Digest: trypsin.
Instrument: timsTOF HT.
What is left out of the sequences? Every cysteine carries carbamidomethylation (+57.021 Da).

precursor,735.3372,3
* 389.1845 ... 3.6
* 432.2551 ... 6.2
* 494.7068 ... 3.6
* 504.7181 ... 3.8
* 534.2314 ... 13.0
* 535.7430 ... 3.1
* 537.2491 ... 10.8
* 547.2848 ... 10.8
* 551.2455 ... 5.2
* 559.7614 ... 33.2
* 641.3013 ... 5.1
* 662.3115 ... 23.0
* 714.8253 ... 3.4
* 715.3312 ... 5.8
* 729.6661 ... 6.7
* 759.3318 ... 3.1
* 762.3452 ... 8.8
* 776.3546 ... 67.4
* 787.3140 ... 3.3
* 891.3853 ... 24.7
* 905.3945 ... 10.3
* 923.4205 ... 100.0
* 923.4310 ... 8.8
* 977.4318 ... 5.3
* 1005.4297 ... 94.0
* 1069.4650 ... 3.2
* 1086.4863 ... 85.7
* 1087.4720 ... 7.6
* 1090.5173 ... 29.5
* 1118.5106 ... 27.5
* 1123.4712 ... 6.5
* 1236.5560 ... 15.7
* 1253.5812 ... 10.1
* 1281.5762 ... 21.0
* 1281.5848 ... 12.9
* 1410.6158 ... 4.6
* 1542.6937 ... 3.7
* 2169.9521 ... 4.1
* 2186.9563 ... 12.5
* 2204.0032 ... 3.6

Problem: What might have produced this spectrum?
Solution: FDRDLDENIYFNDDGSIR
Certainty: confident

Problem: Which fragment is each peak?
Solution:
y4	432.2551
y5	547.2848
y6	662.3115
y7	776.3546
y8	923.4205
y9	1086.4863
b4	534.2314
b6	762.3452
b7	891.3853
b8	1005.4297
b9	1118.5106
b9^2	559.7614
b10	1281.5762
b11^2	714.8253
b12	1542.6937
y7-NH3	759.3318
y9-NH3	1069.4650
b8-NH3^2	494.7068
b9-NH3^2	551.2455
a8	977.4318
a9	1090.5173
a10	1253.5812
precursor-NH3^3	729.6661
precursor	2204.0032
b11^2 13C	715.3312